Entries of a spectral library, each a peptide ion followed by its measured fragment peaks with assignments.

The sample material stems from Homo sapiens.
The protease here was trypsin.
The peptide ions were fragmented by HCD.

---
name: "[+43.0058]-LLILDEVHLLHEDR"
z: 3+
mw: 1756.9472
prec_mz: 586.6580
mz_values: [199.180, 201.123, 227.175, 229.118, 242.186, 245.076, 251.149, 270.180, 290.145, 293.211, 308.226, 320.244, 340.258, 342.201, 344.144, 346.258, 347.255, 358.160, 375.250, 383.264, 419.187, 457.228, 460.240, 471.244, 481.203, 509.774, 521.324, 556.246, 561.414, 565.289, 567.815, 568.324, 570.313, 573.827, 574.294, 594.286, 623.298, 631.808, 636.348, 669.330, 679.357, 679.843, 688.350, 707.370, 708.484, 718.501, 735.886, 736.380, 744.892, 782.413, 792.450, 799.411, 801.434, 820.454, 835.457, 919.472, 933.538, 955.501, 1018.540, 1044.538, 1147.584, 1201.585, 1262.611, 1375.695]
intensity_values: [37, 2, 23, 6, 5, 5, 4, 63, 16, 8, 12, 5, 3, 4, 3, 4, 12, 10, 3, 12, 9, 5, 23, 6, 5, 12, 4, 30, 3, 7, 10, 2, 3, 4, 15, 10, 3, 49, 10, 34, 6, 3, 100, 14, 4, 2, 3, 4, 79, 30, 3, 24, 32, 11, 2, 33, 5, 3, 7, 4, 3, 3, 7, 3]
ann: ["internal-LI-CO", "internal-LD-CO", "internal-LI", "internal-LD", "a2", "internal-DE", "internal-HL", "b2", "y2", null, null, null, "internal-LIL", "internal-ILD", "internal-DEV", null, null, "internal-LDE", null, "b3", "y3", "internal-LDEV", "y7++", "internal-ILDE", "internal-DEVH", "y8++", null, "y4", null, "y9-H2O++", null, null, null, null, "y9++", null, "y10-NH3++", "y10++", null, "y5", null, "y11-NH3++", "y11++", null, null, null, "y12-H2O++", "y12-NH3++", "y12++", "y6", null, null, "y13++", null, null, "y7", null, null, "y8", null, "y9", null, "y10", "y11"]
Confidence: very strong